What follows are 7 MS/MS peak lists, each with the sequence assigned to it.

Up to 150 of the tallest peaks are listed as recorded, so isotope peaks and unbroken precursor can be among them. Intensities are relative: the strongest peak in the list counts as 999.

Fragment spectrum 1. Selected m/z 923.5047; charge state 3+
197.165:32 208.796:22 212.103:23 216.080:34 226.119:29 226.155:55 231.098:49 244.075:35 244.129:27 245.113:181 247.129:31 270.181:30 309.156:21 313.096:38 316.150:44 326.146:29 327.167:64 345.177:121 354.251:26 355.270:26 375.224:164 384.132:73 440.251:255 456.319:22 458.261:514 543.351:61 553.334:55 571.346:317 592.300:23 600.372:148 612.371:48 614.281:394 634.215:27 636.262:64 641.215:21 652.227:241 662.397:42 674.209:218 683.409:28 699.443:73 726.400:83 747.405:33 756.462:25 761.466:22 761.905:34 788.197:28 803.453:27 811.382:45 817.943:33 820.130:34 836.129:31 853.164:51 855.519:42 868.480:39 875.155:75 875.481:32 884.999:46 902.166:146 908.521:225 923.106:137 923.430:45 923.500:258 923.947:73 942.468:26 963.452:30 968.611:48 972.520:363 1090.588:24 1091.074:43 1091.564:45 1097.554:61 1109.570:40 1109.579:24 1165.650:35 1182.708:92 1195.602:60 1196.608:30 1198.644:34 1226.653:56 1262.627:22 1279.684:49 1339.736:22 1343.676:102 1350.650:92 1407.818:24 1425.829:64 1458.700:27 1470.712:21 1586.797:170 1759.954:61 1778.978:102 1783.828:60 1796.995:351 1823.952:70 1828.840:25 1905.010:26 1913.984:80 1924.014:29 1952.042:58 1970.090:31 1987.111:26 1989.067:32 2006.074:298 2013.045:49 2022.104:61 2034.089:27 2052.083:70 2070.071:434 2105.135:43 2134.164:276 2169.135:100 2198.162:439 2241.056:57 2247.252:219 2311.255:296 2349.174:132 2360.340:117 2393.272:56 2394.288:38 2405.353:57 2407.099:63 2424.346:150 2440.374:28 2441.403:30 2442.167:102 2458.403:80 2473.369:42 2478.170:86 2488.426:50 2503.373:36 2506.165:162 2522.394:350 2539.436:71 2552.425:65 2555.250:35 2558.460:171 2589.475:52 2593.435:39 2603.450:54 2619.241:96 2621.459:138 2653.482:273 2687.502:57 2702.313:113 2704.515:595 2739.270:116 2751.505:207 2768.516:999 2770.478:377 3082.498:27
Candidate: DTKLIKGVIVDKDFSHPQM(ox)PKKVE (99%)
Explained intensity: 58%
Bond coverage: 19 of 23
Explained peaks: 226.119 int PQ, 226.155 int PK, 244.129 int DK, 247.129 y(2), 270.181 int GVI, 327.167 b(3)-H2O, 345.177 b(3), 354.251 int PKK, 355.270 int KLI, 375.224 y(3), 440.251 b(4)-H2O, 456.319 int TKLI, 458.261 b(4), 543.351 a(5), 553.334 b(5)-H2O, 571.346 b(5), 600.372 y(5), 683.409 y(6)-CH4SO, 699.443 b(6), 726.400 int PQM(ox)PKK, 747.405 y(6), 756.462 b(7), 855.519 b(8), 908.521 y(8)-CH4SO, 923.500 prec+++, 968.611 b(9), 972.520 y(8), 1090.588 y(19)-H2O++, 1091.074 y(19)-NH3++, 1109.570 y(9), 1182.708 b(11), 1279.684 y(11)-CH4SO, 1343.676 y(11), 1407.818 b(13)-H2O, 1425.829 b(13), 1458.700 y(12), 1586.797 y(13), 1778.978 b(16)-H2O, 1796.995 b(16), 1913.984 y(16), 2006.074 y(18)-CH4SO, 2013.045 y(17), 2022.104 b(18), 2052.083 y(18)-H2O, 2070.071 y(18), 2105.135 b(19)-CH4SO, 2134.164 y(19)-CH4SO, 2169.135 b(19), 2198.162 y(19), 2247.252 y(20)-CH4SO, 2311.255 y(20), 2360.340 y(21)-CH4SO, 2424.346 y(21), 2488.426 y(22)-CH4SO, 2522.394 b(22), 2552.425 y(22), 2589.475 y(23)-CH4SO, 2603.450 b(23)-H2O, 2621.459 b(23), 2653.482 y(23), 2768.516 prec

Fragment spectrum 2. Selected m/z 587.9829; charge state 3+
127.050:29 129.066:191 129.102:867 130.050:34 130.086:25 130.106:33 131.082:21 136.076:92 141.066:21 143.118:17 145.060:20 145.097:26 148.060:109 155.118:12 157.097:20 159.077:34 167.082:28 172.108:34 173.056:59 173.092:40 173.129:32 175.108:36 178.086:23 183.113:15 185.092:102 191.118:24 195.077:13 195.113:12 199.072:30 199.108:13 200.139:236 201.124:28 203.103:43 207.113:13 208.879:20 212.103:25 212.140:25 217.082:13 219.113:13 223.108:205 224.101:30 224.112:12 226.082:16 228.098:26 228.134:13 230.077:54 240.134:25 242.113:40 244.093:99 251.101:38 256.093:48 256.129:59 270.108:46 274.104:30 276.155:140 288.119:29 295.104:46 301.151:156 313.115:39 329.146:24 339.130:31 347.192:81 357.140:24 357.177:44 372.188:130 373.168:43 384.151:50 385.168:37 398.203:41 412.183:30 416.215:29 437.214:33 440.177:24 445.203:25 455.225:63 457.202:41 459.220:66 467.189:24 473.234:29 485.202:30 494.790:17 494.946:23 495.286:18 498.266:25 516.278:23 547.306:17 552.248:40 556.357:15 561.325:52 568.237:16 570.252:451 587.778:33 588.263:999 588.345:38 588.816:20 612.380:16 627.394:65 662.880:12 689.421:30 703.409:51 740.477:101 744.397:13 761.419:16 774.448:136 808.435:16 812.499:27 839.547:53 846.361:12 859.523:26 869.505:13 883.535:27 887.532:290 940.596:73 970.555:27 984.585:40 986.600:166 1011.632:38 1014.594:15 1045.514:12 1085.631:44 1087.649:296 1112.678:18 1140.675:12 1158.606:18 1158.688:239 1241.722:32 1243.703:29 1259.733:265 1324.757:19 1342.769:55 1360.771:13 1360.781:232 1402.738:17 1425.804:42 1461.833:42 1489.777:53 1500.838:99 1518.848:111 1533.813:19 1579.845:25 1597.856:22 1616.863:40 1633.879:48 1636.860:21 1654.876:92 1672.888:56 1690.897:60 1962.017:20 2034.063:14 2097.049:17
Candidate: AGDGTTTATVLARSIAKE (99%)
Explained intensity: 33%
Bond coverage: 16 of 17
Explained peaks: 129.066 b(2), 130.050 y(1)-H2O, 148.060 y(1), 226.082 b(3)-H2O, 230.077 int GDG, 244.093 b(3), 256.093 int DGT-H2O, 274.104 int DGT, 276.155 y(2), 347.192 y(3), 384.151 b(5)-H2O, 485.202 b(6)-H2O, 547.306 y(5), 703.409 y(6), 774.448 y(7), 808.435 y(16)-H2O++, 887.532 y(8), 986.600 y(9), 1087.649 y(10), 1140.675 y(11)-H2O, 1158.688 y(11), 1241.722 y(12)-H2O, 1259.733 y(12), 1342.769 y(13)-H2O, 1360.781 y(13), 1461.833 y(14), 1500.838 y(15)-H2O, 1518.848 y(15), 1597.856 b(17)-NH3, 1616.863 y(16)-NH3, 1633.879 y(16), 1672.888 y(17)-H2O, 1690.897 y(17)

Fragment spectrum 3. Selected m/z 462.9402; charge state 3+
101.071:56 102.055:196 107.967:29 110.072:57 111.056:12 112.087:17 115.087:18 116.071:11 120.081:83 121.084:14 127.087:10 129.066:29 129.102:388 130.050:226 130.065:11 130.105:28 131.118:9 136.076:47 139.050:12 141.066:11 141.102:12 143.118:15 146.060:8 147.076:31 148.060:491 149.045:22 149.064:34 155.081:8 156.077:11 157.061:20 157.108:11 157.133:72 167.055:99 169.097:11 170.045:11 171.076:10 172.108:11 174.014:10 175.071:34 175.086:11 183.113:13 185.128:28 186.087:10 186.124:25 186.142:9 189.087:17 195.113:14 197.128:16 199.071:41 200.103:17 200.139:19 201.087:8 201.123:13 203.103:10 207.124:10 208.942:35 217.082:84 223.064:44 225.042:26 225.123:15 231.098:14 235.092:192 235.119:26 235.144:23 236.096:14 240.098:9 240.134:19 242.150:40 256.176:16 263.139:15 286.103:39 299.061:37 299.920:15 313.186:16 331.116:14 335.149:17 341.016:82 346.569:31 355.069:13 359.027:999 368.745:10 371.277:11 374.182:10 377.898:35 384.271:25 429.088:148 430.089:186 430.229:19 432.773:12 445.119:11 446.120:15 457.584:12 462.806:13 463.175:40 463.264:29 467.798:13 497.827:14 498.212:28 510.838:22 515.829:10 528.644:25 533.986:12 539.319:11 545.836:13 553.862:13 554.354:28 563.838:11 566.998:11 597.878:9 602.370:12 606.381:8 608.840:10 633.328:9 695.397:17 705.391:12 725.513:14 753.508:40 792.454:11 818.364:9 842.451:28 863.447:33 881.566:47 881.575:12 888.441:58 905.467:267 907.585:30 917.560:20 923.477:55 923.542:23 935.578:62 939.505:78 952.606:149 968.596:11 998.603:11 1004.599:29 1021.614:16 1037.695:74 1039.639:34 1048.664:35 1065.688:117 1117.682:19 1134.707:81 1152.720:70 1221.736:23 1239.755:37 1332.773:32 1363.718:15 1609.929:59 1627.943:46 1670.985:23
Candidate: RVKKQLQALSSE (99%)
Explained intensity: 33%
Bond coverage: 8 of 11
Explained peaks: 101.071 immonium Q, 102.055 immonium E, 112.087 immonium R-NH3, 120.081 b(2)-NH3++, 130.050 y(1)-H2O, 148.060 y(1), 149.064 y(1) 13C, 217.082 y(2)-H2O, 235.092 y(2), 236.096 y(2) 13C, 256.176 b(2), 313.186 int LQA, 368.745 b(6)-NH3++, 384.271 b(3), 432.773 b(7)-NH3++, 467.798 b(8)-H2O++, 725.513 a(6), 753.508 b(6), 881.566 b(7), 935.578 b(8)-NH3, 952.606 b(8), 1037.695 a(9), 1048.664 b(9)-NH3, 1065.688 b(9), 1134.707 b(10)-H2O, 1152.720 b(10), 1221.736 b(11)-H2O, 1239.755 b(11)

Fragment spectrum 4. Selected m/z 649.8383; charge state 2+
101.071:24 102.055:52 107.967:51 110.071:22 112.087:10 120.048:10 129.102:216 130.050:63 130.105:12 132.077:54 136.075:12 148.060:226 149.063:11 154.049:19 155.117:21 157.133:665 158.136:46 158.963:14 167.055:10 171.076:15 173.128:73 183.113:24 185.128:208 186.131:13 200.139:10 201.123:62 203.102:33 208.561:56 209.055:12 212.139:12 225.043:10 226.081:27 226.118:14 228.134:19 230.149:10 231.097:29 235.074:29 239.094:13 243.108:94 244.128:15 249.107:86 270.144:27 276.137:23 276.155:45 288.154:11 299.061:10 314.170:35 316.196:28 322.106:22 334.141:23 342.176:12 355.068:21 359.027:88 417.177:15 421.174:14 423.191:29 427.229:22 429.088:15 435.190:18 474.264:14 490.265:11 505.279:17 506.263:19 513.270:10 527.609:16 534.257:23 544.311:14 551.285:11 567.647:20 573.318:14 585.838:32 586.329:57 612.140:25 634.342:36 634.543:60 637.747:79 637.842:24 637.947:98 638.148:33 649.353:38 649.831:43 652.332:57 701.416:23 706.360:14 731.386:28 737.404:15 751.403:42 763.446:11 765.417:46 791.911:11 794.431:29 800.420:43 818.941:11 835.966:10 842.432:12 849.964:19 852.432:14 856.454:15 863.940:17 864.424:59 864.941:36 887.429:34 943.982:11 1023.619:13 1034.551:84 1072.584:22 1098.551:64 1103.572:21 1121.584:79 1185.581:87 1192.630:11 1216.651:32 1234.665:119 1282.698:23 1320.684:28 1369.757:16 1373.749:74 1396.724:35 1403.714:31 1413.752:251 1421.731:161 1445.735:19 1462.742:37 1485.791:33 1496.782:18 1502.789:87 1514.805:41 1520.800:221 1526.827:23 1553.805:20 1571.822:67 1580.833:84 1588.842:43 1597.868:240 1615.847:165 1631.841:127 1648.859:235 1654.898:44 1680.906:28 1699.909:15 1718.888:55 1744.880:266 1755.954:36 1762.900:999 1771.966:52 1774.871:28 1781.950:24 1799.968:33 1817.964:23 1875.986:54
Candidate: ISSM(ox)VLTKM(ox)KE (90%)
Explained intensity: 14%
Bond coverage: 10 of 10
Explained peaks: 102.055 immonium E, 130.050 y(1)-H2O, 148.060 y(1), 149.063 y(1) 13C, 173.128 a(2), 183.113 b(2)-H2O, 201.123 b(2), 270.144 b(3)-H2O, 276.155 y(2), 288.154 b(3), 417.177 b(4)-H2O, 423.191 y(3), 435.190 b(4), 474.264 y(8)-CH4SO++, 506.263 y(8)++, 534.257 b(5), 551.285 y(4), 652.332 y(5), 701.416 y(6)-CH4SO, 765.417 y(6), 1034.551 y(9)-CH4SO, 1098.551 y(9), 1121.584 y(10)-CH4SO, 1185.581 y(10)

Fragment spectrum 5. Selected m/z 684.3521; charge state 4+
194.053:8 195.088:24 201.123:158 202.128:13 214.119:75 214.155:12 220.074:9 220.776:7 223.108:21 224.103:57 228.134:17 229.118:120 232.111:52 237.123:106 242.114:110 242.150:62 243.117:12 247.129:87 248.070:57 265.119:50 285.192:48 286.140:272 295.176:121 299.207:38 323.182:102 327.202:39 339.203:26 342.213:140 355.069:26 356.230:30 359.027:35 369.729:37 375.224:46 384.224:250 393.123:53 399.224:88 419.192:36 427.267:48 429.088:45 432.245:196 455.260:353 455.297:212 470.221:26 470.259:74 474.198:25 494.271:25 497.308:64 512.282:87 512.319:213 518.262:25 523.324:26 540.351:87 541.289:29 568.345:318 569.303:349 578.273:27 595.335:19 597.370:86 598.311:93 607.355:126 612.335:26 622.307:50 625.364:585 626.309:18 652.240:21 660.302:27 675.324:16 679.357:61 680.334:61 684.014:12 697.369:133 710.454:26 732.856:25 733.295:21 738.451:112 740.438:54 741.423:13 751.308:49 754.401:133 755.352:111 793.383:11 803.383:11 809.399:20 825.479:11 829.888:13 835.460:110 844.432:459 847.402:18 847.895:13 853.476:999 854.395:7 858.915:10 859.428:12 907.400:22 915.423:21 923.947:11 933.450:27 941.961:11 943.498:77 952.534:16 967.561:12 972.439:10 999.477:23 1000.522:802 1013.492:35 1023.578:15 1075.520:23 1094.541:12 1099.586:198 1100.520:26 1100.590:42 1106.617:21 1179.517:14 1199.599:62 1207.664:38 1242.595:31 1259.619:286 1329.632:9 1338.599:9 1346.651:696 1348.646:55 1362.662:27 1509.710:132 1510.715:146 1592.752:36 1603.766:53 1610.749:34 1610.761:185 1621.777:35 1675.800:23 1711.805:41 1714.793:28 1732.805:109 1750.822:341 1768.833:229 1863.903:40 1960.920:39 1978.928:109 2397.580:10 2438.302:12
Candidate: (ac)-AKAAAIGIDLGTTYSC(cam)VGVFQHGKVE (99%)
Explained intensity: 76%
Bond coverage: 22 of 25
Explained peaks: 195.088 int HG, 214.119 int AAA, 214.155 a(2), 220.074 int SC(cam)-CO, 228.134 b(5)++, 229.118 y(2)-H2O, 237.123 int TY-CO, 242.150 b(2), 247.129 y(2), 248.070 int SC(cam), 265.119 int TY, 285.192 a(3), 286.140 int GID, 295.176 b(3)-H2O, 323.182 int HGK, 327.202 int AAAI, 342.213 int KAAA, 356.230 a(4), 369.729 b(8)++, 375.224 y(3), 384.224 b(4), 399.224 int IGID, 427.267 a(5), 432.245 y(4), 455.260 b(5), 540.351 a(6), 541.289 y(10)-H2O++, 568.345 b(6), 569.303 y(5), 597.370 a(7), 607.355 b(7)-H2O, 625.364 b(7), 679.357 y(6)-H2O, 680.334 y(6)-NH3, 697.369 y(6), 710.454 a(8), 738.451 b(8), 809.399 b(16)-H2O++, 825.479 a(9), 835.460 b(9)-H2O, 844.432 y(7), 847.402 y(15)-H2O++, 853.476 b(9), 859.428 b(17)-NH3++, 943.498 y(8), 1000.522 y(9), 1023.578 b(11), 1075.520 y(20)-NH3++, 1099.586 y(10), 1100.590 y(10) 13C, 1106.617 b(12)-H2O, 1207.664 b(13)-H2O, 1242.595 y(11)-NH3, 1259.619 y(11), 1329.632 y(12)-NH3, 1346.651 y(12), 1509.710 y(13), 1510.715 y(13) 13C, 1592.752 y(14)-H2O, 1610.761 y(14), 1711.805 y(15), 1750.822 y(16)-H2O, 1768.833 y(16), 1863.903 y(17)-H2O, 1978.928 y(18)-H2O

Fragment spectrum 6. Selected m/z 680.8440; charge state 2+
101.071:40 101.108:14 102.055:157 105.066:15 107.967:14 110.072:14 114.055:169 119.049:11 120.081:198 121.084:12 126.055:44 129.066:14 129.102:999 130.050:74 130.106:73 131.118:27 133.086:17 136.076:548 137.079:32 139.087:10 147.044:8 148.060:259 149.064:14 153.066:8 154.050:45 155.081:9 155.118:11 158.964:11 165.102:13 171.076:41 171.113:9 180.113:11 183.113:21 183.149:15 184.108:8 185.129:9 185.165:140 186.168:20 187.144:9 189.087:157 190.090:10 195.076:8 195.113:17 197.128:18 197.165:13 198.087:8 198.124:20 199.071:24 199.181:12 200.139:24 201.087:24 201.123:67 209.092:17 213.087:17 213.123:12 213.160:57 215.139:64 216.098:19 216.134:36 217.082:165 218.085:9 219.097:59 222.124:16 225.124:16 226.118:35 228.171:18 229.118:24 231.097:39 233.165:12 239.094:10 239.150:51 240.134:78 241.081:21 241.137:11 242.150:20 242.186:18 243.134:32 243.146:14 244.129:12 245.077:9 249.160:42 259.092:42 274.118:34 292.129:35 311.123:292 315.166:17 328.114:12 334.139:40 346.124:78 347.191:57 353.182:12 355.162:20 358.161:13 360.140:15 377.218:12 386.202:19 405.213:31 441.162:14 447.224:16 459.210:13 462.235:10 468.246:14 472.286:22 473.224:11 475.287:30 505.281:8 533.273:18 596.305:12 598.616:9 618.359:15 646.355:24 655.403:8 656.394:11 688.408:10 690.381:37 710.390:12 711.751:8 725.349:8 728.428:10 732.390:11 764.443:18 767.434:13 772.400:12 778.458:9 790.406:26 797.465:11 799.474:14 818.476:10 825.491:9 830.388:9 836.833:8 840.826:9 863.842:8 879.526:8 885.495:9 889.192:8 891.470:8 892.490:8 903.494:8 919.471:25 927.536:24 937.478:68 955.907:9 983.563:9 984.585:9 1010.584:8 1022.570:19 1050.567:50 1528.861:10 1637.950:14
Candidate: AKDAFLGSFLYE (99%)
Explained intensity: 35%
Bond coverage: 9 of 11
Explained peaks: 101.108 immonium K, 102.055 immonium E, 120.081 immonium F, 121.084 immonium F 13C, 130.050 y(1)-H2O, 136.076 immonium Y, 137.079 immonium Y 13C, 148.060 y(1), 149.064 y(1) 13C, 183.113 b(2)-NH3, 200.139 b(2), 274.118 int GSF-H2O, 292.129 int GSF, 311.123 y(2), 315.166 b(3), 334.139 int DAF, 386.202 b(4), 405.213 int FLGS, 447.224 int DAFL, 462.235 int KDAF, 533.273 b(5), 618.359 a(6), 646.355 b(6), 772.400 b(8)-H2O, 790.406 b(8), 919.471 b(9)-H2O, 937.478 b(9), 1022.570 a(10), 1050.567 b(10)

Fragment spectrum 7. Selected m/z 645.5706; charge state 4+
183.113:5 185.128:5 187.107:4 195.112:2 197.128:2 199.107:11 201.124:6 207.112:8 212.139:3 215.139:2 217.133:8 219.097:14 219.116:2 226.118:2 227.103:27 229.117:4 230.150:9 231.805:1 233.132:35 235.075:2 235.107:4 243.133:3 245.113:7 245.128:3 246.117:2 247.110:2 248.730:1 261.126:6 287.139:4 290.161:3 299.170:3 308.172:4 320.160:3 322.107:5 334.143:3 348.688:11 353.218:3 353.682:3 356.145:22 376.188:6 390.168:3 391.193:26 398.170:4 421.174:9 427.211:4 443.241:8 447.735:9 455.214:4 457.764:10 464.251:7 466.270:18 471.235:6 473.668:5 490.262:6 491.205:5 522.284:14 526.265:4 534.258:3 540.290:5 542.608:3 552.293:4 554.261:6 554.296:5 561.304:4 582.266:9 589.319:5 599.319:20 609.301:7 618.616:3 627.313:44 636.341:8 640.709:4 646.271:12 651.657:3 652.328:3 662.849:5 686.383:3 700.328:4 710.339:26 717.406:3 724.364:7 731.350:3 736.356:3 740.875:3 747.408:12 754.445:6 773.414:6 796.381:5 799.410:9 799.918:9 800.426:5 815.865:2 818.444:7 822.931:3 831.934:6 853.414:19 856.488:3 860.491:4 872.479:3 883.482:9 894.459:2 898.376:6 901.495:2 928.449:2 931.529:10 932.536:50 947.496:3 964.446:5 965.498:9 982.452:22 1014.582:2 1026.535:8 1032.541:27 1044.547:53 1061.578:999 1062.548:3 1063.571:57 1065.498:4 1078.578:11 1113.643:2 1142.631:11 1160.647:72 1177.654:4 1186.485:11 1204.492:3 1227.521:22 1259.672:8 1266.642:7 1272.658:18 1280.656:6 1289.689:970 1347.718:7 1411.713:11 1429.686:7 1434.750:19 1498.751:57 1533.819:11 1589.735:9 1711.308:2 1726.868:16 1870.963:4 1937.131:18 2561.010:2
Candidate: TKSFYPEEVSSM(ox)VLTKM(ox)KEIAE (90%)
Explained intensity: 11%
Bond coverage: 15 of 21
Explained peaks: 212.139 b(2)-H2O, 219.097 y(2), 230.150 b(2), 299.170 b(3)-H2O, 353.682 b(6)-H2O++, 427.211 b(7)++, 464.251 b(4), 589.319 y(5), 599.319 a(5), 609.301 b(5)-H2O, 627.313 b(5), 651.657 y(17)+++, 662.849 y(11)++, 724.364 b(6), 736.356 y(6), 740.875 y(13)-H2O++, 799.410 y(14)++, 799.918 y(14)++ 13C, 800.426 y(14)++ 13C2, 853.414 b(7), 901.495 y(8)-CH4SO, 928.449 y(16)++, 947.496 y(8)-H2O, 964.446 b(8)-H2O, 965.498 y(8), 982.452 b(8), 1014.582 y(9)-CH4SO, 1078.578 y(9), 1177.654 y(10), 1347.718 y(12)-CH4SO, 1411.713 y(12), 1434.750 y(13)-CH4SO, 1498.751 y(13), 1533.819 y(14)-CH4SO, 1726.868 y(15)

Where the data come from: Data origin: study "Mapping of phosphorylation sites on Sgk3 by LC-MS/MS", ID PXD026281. The sample is from Homo sapiens. Affinity- and ion-exchange-purified Sgk3 was reduced, alkylated with iodoacetamide, digested with GluC in urea/ammonium bicarbonate, and desalted on C18 stagetips. Nano-LC on a C18 column with a 60 min gradient, then data-dependent HCD on a Q Exactive HF or HF-X. Conditions of this sample: strain: HEK 293T cells (expression host); material: purified recombinant Sgk3 protein; extract: GluC digest. Protein digestion was performed with Glu-C. Fragment m/z values are singly charged equivalents where a charge could be assigned, and as recorded otherwise.